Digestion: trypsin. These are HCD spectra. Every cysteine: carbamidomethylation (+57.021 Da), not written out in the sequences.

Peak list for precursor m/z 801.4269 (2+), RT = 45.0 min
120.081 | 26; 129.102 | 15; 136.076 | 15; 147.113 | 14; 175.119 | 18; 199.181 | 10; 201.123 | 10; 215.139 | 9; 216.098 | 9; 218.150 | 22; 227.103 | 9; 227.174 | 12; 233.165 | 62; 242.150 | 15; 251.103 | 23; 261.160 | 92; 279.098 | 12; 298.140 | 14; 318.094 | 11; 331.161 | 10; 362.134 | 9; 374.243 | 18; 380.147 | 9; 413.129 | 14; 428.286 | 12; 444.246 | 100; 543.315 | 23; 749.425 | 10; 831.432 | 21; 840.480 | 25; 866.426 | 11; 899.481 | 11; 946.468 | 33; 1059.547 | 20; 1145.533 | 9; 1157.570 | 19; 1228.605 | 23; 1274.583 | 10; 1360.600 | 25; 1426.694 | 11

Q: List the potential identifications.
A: IFIASDDPTVVPEAK
Certainty: 99%

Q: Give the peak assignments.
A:
- immonium F, 120.081
- y1-H2O, 129.102
- y1, 147.113
- y2-NH3, 201.123
- y2, 218.150
- PE internal, 227.103
- a2, 233.165
- b2, 261.160
- PEA internal, 298.140
- SDD internal, 318.094
- b3, 374.243
- y4, 444.246
- y5, 543.315
- y8, 840.480
- b10, 1059.547
- y11, 1157.570
- y12, 1228.605